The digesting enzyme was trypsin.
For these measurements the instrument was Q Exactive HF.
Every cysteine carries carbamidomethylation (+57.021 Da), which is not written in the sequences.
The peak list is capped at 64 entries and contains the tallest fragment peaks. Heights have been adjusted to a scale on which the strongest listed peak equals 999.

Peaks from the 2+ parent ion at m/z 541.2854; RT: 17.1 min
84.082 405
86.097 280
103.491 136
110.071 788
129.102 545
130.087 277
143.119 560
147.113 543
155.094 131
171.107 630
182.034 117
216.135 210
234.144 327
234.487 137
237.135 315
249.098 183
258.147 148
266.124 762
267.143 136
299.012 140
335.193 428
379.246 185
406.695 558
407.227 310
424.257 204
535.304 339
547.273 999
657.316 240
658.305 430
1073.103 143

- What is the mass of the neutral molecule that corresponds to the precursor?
  1080.556 Da, the result of (m/z minus 1.00728) times 2.

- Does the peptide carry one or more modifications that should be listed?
  None to report.

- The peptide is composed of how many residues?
  Peptide length = 10 residues.

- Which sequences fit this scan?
  GLVHQPDTSK (99%)

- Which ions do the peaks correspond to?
  immonium K-NH3	84.082
immonium L/I	86.097
immonium H	110.071
y1-H2O	129.102
y1-NH3	130.087
a2	143.119
y1	147.113
y2-H2O	216.135
y2	234.144
int. VH	237.135
int. HQ	266.124
y3	335.193
y7^2	406.695
b5	535.304
y5	547.273
y6-H2O	657.316
y6-NH3	658.305

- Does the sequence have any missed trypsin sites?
  It has none.

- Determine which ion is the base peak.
  m/z 547.273 is labelled y5, which refers to the last 5 residues (PDTSK), charge 1+.

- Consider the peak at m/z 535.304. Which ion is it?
  What appears at m/z 535.304 is b5, namely the first 5 residues (GLVHQ), charge 1+.

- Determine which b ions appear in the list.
  b5.